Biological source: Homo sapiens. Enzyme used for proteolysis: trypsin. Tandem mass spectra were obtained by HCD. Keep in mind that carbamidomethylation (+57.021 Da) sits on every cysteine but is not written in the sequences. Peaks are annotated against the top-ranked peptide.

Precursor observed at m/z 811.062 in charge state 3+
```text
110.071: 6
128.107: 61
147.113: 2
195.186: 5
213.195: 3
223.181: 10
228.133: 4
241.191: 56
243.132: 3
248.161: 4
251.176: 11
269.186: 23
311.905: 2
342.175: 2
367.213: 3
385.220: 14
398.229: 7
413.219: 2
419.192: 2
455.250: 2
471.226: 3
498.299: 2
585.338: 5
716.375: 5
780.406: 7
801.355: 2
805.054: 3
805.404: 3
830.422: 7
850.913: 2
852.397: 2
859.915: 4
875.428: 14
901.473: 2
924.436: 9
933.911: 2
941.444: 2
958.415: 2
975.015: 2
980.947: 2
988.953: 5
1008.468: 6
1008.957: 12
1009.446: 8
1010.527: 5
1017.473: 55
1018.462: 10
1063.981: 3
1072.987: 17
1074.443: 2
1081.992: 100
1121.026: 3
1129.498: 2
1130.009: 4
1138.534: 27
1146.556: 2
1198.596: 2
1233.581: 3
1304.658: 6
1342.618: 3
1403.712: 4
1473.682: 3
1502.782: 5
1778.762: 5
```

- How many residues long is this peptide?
  Number of residues: 21.

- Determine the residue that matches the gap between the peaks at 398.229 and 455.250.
  The interval measures 57.021 and matches glycine (G), residue mass 57.021.

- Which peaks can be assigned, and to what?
  y1 = 147.113, y2 = 248.161, y3 = 385.220, y4 = 498.299, y5 = 585.338, y6 = 716.375, y7 = 830.422, y10 = 1146.556, y11 = 1233.581, y15(2+) = 859.915, y16(2+) = 924.436, y17(2+) = 988.953, y18(2+) = 1017.473, y19(2+) = 1081.992, y20(2+) = 1138.534, b2 = 269.186, b3 = 398.229, b4 = 455.250, b10 = 1198.596, b13 = 1473.682, y3-H2O = 367.213, y8-NH3 = 941.444, y8-NH3(2+) = 471.226, y10-NH3 = 1129.498, y15-H2O(2+) = 850.913, y18-H2O(2+) = 1008.468, y18-NH3(2+) = 1008.957, y19-H2O(2+) = 1072.987, y20-NH3(2+) = 1130.009, b2-H2O = 251.176, b17-H2O(2+) = 958.415, a1 = 128.107, a2 = 241.191, precursor-H2O(3+) = 805.054, immonium H = 110.071

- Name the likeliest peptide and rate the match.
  {"[+42.0106]-LLEGEESRLESGMQNMSIHTK": "confident, 99%"}

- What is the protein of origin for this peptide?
  Keratin, type II cytoskeletal 8 (KRT8, P05787), residues 394 to 414.

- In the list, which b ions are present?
  b2, b3, b4, b10 and b13.

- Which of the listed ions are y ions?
  y1, y2, y3, y4, y5, y6, y7, y10, y11, y15, y16, y17, y18, y19 and y20.

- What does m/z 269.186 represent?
  m/z 269.186 is labelled b2, which refers to the first 2 residues (LL), charge 1+.